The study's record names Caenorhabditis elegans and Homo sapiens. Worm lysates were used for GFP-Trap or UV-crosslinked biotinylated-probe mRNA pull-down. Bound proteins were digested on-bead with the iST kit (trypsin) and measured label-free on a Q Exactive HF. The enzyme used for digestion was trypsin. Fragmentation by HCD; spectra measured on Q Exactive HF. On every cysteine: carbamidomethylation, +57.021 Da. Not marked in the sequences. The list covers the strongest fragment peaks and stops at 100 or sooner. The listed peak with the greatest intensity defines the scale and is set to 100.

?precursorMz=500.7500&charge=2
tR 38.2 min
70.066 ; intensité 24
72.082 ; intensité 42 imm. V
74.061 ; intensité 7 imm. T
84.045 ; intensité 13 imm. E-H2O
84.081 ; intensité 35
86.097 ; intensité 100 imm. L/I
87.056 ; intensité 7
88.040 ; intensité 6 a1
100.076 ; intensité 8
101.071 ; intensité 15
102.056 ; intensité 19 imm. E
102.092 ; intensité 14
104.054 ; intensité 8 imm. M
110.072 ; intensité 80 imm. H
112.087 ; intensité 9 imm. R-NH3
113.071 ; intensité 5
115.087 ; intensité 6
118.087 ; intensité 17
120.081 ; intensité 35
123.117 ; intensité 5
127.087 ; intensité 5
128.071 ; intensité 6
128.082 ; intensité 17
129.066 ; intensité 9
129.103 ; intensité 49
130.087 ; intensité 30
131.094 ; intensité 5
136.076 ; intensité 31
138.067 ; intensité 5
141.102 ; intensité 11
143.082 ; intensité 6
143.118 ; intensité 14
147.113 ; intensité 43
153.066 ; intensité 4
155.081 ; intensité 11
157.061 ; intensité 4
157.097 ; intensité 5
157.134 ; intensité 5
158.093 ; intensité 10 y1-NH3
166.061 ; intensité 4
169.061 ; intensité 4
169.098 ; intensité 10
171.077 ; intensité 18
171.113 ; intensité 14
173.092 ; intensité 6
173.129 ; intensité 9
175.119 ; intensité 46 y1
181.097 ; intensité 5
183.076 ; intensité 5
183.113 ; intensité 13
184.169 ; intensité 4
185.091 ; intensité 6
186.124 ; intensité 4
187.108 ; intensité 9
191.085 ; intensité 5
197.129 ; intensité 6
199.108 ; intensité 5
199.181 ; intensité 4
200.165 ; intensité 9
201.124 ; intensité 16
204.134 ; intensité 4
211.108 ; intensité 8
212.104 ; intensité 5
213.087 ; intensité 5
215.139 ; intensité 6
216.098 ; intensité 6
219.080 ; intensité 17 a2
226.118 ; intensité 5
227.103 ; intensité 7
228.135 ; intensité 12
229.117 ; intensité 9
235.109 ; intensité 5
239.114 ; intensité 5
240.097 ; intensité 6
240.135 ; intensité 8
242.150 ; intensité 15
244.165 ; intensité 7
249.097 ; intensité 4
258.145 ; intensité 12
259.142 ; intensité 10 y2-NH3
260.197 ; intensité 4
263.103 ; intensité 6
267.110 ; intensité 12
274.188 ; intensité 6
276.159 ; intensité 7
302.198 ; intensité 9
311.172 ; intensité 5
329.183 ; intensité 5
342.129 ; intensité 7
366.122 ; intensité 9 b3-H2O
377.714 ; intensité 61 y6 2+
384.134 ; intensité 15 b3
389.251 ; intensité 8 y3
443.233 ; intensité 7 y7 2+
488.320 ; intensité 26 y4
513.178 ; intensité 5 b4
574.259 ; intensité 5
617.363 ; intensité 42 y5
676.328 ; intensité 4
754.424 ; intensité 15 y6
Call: DMHEVITR - 0.99
Chemical formula: C41H69N13O14S; Share of listed intensity explained: 41%; Backbone bonds with an ion: 6 of 7